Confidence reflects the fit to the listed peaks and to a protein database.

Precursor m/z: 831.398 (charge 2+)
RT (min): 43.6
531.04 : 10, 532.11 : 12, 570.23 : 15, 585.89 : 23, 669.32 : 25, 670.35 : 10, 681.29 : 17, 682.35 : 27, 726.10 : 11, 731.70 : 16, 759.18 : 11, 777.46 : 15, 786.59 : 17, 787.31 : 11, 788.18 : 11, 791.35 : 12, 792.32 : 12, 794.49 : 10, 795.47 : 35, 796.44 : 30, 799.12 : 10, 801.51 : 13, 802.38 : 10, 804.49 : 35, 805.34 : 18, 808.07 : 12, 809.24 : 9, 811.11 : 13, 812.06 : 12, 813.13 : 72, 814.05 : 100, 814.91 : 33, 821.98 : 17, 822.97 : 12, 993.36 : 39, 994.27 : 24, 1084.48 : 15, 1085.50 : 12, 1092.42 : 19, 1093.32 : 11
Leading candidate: AAGAAEVVGDNDGNVFR, good
Modifications: none
Calculated monoisotopic mass: 1660.7805 Da
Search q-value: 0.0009
Precursor neutral mass: 1660.781 Da
Identified fragments: y9 at 993.36; b8 at 669.32; y9+i at 994.27; y10 at 1092.42; b7 at 570.23; y10+i at 1093.32; b8+i at 670.35

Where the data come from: The enzyme used for digestion was trypsin. How were the ions fragmented? By CID. Expect fragment mass errors of up to 0.5 m/z.